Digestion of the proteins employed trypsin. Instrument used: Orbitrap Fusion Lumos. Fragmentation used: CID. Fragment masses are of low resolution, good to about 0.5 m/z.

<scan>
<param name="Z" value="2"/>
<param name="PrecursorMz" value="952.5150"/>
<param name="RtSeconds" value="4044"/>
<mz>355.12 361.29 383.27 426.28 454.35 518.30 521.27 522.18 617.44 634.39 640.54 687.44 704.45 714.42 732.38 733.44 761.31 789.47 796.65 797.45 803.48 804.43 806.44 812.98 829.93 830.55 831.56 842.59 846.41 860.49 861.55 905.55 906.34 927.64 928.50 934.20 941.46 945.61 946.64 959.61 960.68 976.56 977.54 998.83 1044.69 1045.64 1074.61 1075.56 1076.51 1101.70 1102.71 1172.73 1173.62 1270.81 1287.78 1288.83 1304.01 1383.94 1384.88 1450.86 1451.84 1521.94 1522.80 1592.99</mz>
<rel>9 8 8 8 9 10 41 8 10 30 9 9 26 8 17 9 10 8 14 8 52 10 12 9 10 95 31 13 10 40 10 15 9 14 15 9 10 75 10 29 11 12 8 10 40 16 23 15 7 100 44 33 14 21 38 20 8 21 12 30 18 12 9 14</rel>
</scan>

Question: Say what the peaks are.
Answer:
mz,ion
361.29,y3 +LTK
521.27,y4 +C[+57.0215]
634.39,y5 +L
830.55,y7 +PV
945.61,y8 +D
1044.69,y9 +V
1101.70,y10 +G
1172.73,y11 +A
1287.78,y12 +D
1450.86,y13 +Y
1521.94,y14 +A
1592.99,y15 +A
383.27,b4
454.35,b5 +A
617.44,b6 +Y
732.38,b7 +D
803.48,b8 +A
860.49,b9 +G
959.61,b10 +V
1074.61,b11 +D
1270.81,b13 +PV
1383.94,b14 +L
927.64,y8-H2O
928.50,y8-NH3
714.42,b7-H2O
842.59,b9-H2O
426.28,a5
704.45,a7
522.18,y4 isotope
804.43,b8 isotope
831.56,y7 isotope
861.55,b9 isotope
946.64,y8 isotope
960.68,b10 isotope
1045.64,y9 isotope
1075.56,b11 isotope
1102.71,y10 isotope
1173.62,y11 isotope
1288.83,y12 isotope
1384.88,b14 isotope
1451.84,y13 isotope
1522.80,y14 isotope

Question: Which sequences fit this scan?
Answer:
#1 VLVAAYDAGVDPVLC[+57.0215]LTK (99%)

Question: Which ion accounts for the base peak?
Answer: At m/z 1101.70: y10, corresponding to the last 10 residues (GVDPVLCLTK), charge 1+.

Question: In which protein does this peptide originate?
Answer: Small ribosomal subunit biogenesis GTPase RsgA (rsgA, U1GIH5), residues 146 to 163.